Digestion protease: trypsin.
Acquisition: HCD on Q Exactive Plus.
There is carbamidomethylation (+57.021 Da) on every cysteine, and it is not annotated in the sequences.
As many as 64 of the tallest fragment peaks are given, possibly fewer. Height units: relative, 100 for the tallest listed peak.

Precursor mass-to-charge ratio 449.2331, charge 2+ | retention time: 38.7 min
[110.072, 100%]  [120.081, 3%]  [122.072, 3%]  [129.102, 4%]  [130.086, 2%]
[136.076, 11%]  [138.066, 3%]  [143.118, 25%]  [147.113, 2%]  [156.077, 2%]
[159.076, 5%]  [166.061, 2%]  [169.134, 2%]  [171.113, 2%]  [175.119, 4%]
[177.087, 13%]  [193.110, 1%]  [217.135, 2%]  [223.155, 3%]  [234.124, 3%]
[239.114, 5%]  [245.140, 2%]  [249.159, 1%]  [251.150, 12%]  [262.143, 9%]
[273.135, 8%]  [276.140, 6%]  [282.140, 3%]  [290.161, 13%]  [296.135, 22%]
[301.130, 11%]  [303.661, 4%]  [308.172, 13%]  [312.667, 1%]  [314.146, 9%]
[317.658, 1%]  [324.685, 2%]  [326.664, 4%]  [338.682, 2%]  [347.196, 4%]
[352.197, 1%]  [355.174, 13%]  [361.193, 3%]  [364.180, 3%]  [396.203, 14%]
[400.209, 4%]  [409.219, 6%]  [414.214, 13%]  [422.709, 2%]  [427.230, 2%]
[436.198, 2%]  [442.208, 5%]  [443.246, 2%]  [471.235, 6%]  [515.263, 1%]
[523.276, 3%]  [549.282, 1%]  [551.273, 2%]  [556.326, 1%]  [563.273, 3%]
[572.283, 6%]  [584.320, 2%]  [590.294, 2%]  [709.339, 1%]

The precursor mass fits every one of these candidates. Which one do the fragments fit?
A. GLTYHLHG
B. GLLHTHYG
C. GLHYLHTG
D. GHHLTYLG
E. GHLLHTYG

C, GLHYLHTG.

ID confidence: secure, 98%
Annotation: 110.072 [imm. H] | 136.076 [imm. Y] | 143.118 [a_2] | 159.076 [y_2-H2O] | 171.113 [b_2] | 177.087 [y_2] | 223.155 [int(LH-CO)] | 239.114 [int(HT)] | 251.150 [int(LH)] | 273.135 [int(HY-CO)] | 290.161 [b_3-H2O] | 296.135 [y_3-H2O] | 301.130 [int(HY)] | 308.172 [b_3] | 314.146 [y_3] | 352.197 [int(LHT)] | 355.174 [y_6-H2O²⁺] | 361.193 [b_6²⁺] | 364.180 [y_6²⁺] | 409.219 [y_4-H2O] | 414.214 [int(LHY)] | 427.230 [y_4] | 471.235 [b_4] | 515.263 [int(YLHT)] | 551.273 [int(HYLH)] | 556.326 [a_5] | 572.283 [y_5-H2O] | 584.320 [b_5] | 590.294 [y_5] | 709.339 [y_6-H2O]